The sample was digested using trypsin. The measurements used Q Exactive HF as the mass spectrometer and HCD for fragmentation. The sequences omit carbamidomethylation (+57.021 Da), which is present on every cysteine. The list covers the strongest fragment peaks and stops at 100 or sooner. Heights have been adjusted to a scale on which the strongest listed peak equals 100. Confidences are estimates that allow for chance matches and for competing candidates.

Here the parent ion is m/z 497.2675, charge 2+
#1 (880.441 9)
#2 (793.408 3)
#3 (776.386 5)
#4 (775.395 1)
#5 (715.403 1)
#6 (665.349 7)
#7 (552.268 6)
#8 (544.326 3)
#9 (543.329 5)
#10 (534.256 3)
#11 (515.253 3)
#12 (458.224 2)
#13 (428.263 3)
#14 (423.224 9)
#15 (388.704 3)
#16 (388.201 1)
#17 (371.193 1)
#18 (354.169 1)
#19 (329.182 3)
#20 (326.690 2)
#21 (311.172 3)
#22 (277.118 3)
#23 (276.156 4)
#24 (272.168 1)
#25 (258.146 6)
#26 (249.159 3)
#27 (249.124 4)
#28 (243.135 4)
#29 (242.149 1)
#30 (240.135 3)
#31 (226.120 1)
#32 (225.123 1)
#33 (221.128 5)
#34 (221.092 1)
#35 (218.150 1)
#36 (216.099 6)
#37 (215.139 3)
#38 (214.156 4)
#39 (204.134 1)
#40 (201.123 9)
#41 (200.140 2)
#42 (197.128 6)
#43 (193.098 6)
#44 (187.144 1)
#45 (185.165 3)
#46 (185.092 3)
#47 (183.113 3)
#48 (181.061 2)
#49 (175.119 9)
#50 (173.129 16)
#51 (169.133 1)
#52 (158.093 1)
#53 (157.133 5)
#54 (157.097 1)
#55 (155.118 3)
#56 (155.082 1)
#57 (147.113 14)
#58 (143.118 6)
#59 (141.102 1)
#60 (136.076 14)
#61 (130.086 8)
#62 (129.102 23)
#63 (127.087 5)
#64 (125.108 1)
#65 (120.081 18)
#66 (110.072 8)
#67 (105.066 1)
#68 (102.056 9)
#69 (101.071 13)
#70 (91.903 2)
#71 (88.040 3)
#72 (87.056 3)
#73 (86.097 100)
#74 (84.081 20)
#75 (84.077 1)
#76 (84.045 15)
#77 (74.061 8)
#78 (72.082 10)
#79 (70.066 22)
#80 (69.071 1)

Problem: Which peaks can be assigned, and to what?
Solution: 147.113 = y1 +K, 276.156 = y2 +E, 423.224 = y3 +F, 552.268 = y4 +E, 665.349 = y5 +L, 793.408 = y6 +Q, 880.441 = y7 +S, 201.123 = b2 +LS, 329.182 = b3 +Q, 129.102 = y1-H2O, 130.086 = y1-NH3, 258.146 = y2-H2O, 534.256 = y4-H2O, 775.395 = y6-H2O, 776.386 = y6-NH3, 388.201 = y6-H2O^2, 183.113 = b2-H2O, 311.172 = b3-H2O, 173.129 = a2, 214.156 = int(QL-CO), 215.139 = int(LE-CO), 216.099 = int(SQ), 225.123 = int(LE-H2O), 242.149 = int(QL), 243.135 = int(LE), 249.124 = int(EF-CO), 277.118 = int(EF), 371.193 = int(QLE), 458.224 = int(SQLE), 84.045 = imm E-H2O, 84.081 = imm K-NH3, 86.097 = imm L/I, 101.071 = imm Q, 102.056 = imm E, 120.081 = imm F

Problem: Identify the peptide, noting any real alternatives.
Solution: {"LSQLEFEK": "confident"}

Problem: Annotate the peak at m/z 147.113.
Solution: m/z 147.113 = y1; the last residue (K), charge 1+.

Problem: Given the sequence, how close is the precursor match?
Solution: The calculated m/z comes out at 497.2662, for an error of +2.6 ppm.